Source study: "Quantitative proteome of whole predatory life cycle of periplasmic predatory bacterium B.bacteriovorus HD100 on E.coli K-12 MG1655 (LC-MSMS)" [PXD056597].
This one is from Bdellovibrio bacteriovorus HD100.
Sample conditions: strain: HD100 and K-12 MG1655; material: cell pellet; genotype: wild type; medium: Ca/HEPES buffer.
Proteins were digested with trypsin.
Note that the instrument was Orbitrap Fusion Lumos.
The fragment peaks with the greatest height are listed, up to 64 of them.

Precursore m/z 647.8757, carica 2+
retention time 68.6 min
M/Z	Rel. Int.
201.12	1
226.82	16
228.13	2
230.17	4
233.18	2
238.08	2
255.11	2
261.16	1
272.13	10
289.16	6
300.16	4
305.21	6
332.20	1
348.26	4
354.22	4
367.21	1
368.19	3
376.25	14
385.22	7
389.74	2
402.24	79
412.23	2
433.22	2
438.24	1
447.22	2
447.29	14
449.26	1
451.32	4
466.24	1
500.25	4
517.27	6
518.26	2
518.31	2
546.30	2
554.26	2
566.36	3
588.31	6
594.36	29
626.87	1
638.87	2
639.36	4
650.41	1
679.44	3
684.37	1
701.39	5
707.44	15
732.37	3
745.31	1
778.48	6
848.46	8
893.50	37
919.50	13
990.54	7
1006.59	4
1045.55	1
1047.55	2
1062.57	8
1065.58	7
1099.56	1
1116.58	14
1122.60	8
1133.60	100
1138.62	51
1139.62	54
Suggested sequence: [TMTpro]-AAFIADLNR 99%
Mods: a TMTpro tag on the N-terminus
Molecular formula: C52[13C]7H96N14[15N]2O16
Monoisotopic mass: 1293.7366 Da
Precursor mass error: +0.2 ppm
Share of listed intensity explained: 48%
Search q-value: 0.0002
Protein's organism: Bdellovibrio bacteriovorus
Fragment ions: 289.16 = y2; 402.24 = y3; 517.27 = y4; 588.31 = y5; 701.39 = y6; 848.46 = y7; 919.50 = y8; 376.25 = b1; 447.29 = b2; 594.36 = b3; 707.44 = b4; 778.48 = b5; 893.50 = b6; 1006.59 = b7; 272.13 = y2-NH3; 385.22 = y3-NH3; 500.25 = y4-NH3; 684.37 = y6-NH3; 348.26 = a1; 566.36 = a3; 679.44 = a4; 638.87 = parent-H2O++; 639.36 = parent-NH3++; 228.13 = internal LN; 261.16 = internal FI; 300.16 = internal IAD; 332.20 = internal AFI; 447.22 = internal FIAD; 305.21 = intact tag